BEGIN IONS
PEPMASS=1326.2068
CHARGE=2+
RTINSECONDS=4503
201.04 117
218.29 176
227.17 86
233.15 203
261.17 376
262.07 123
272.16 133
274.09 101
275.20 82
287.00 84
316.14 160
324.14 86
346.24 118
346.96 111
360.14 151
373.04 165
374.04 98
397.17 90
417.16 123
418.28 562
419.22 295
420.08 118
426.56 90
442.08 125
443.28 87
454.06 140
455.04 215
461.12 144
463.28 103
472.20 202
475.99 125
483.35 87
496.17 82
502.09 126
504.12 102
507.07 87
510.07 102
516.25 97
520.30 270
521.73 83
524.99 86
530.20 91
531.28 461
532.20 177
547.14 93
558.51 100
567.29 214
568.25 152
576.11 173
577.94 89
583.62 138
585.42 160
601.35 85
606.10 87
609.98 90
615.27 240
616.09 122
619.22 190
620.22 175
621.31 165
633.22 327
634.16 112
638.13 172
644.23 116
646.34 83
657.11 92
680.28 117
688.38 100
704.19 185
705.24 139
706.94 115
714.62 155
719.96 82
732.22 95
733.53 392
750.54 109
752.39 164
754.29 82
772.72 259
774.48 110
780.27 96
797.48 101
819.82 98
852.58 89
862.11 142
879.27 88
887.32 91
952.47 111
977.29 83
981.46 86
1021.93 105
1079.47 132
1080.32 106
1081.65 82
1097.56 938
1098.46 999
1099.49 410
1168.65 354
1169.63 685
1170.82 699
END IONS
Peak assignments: 218.29 [y2+ +AK], 418.28 [y4+ +SL], 531.28 [y5+ +I], 644.23 [y6+ +I], 1168.65 [y11+], 261.17 [b2+ +FI], 360.14 [b3+ +V], 461.12 [b4+ +T], 576.11 [b5+ +D], 633.22 [b6+ +G], 732.22 [b7+ +V], 879.27 [b8+ +F], 615.27 [b6-H2O+], 1079.47 [b10-H2O+], 233.15 [a2+], 887.32 [y8+ or y17++], 1097.56 [b10+ or y10+], 532.20 [y5+ isotope], 616.09 [b6-H2O+ isotope], 634.16 [b6+ isotope], 1080.32 [b10-H2O+ isotope]
Match: FIVTDGVFSMDGTIAPLDQIISLAK
Match confidence: very strong, 99%
Mods: none; Chemical formula: C121H195N27O37S; Error: +2.4 ppm; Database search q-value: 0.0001; Protein match: 8-amino-7-oxononanoate synthase 2 (bioF, P53556); Species: Bacillus subtilis; Precursor neutral mass: 2650.399 Da; Residues whose order the peaks leave open: F1-I2, S9-I14, A15-Q19, S22-L23, A24-K25

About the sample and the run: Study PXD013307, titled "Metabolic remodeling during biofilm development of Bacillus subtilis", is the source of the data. Derived from Bacillus subtilis subsp. subtilis NCIB 3610 = ATCC 6051 = DSM 10. Conditions of this sample: strain: NCIB 3610; material: pellicle biofilm cells; time: 28 h. Proteolysis was carried out with trypsin. The method of fragmentation was HCD. Fragment masses are of low resolution, good to about 0.5 m/z.